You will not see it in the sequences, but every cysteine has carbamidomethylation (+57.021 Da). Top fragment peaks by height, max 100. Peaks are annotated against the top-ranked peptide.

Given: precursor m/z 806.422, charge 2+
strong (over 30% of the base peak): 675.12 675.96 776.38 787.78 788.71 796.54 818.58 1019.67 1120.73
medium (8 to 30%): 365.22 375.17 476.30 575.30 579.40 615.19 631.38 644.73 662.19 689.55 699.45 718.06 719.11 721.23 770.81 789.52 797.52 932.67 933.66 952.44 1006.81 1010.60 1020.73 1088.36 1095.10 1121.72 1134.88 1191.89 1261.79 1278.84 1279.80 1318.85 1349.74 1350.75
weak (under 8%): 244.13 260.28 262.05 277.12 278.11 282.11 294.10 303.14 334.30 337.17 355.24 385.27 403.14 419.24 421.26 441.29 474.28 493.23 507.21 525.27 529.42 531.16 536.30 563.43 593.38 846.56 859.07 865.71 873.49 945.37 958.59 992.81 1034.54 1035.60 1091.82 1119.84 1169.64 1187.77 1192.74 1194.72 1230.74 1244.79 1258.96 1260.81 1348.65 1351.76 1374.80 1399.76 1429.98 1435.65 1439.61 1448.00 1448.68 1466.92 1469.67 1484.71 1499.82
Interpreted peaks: 365.22 y3; 579.40 y5; 818.58 y8; 932.67 y9; 1019.67 y10; 1120.73 y11; 1191.89 y12; 1278.84 y13; 689.55 y14++; 334.30 b3; 421.26 b4; 593.38 b6; 1318.85 b14; 1260.81 y13-H2O; 1261.79 y13-NH3; 474.28 b5-H2O; 575.30 b6-H2O; 776.38 b8-H2O; 873.49 b9-H2O; 1230.74 b13-NH3; 933.66 y9 iso1; 1020.73 y10 iso1; 1121.72 y11 iso1; 1192.74 y12 iso1; 1279.80 y13 iso1
Candidates, best first:
* AYVSATSNPAATIAFK [99%]
Mods: none; Theoretical neutral mass: 1610.8304 Da; Protein: Uncharacterized protein (D5086_009121, A0ACC4CHN1); Position in protein: 466-481; Neutral mass: 1610.829 Da

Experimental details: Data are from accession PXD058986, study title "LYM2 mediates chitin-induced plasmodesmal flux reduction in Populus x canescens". Sample from Populus tremula x Populus alba. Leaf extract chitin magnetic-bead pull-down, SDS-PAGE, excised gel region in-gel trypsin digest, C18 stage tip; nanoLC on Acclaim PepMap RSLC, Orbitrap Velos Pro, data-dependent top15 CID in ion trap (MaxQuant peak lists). The sample: strain: INRA 717-1B4; material: leaf; extract: chitin bead affinity pull-down, SDS-PAGE gel slice in-gel tryptic digest. Cleavage enzyme: trypsin. Acquisition was done on LTQ Orbitrap Velos. MS2 resolution: low (0.5 m/z tolerance).